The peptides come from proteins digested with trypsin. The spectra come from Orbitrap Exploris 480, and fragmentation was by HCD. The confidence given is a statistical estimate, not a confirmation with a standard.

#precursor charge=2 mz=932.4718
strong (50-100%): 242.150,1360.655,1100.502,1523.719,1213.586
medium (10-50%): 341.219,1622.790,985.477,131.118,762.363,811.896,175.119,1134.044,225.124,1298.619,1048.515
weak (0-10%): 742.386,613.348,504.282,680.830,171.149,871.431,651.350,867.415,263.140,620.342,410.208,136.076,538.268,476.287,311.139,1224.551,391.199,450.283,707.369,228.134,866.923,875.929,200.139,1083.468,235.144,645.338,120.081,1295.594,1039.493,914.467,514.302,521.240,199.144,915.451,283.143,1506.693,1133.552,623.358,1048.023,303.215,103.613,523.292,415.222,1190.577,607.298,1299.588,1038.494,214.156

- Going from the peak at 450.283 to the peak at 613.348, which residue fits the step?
  Delta = 163.065; match: tyrosine (Y) (residue mass 163.063).

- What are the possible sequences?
  #1 IQVYFIDNEEYFKR [0.99]

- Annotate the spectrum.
  120.08: imm F
136.08: imm Y
175.12: y1
200.14: int QV-CO
214.16: a2
225.12: b2-NH3
228.13: int QV
235.14: int VY-CO
242.15: b2
263.14: int VY
283.14: int YF-CO
303.22: y2
311.14: int YF
341.22: b3
391.20: int QVY
410.21: int VYF
450.28: y3
476.29: a4
504.28: b4
523.29: int VYFI
538.27: int QVYF
607.30: y9 2+
613.35: y4
623.36: a5
651.35: b5
680.83: y10 2+
742.39: y5
762.36: y11 2+
811.90: y12 2+
866.92: y13-H2O 2+
867.42: y13-NH3 2+
871.43: y6
875.93: y13 2+
985.48: y7
1083.47: y8-NH3
1100.50: y8
1213.59: y9
1360.66: y10
1506.69: y11-NH3
1523.72: y11
1622.79: y12

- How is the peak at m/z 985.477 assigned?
  Ion y7 is the peak at m/z 985.477: the last 7 residues (NEEYFKR), charge 1+.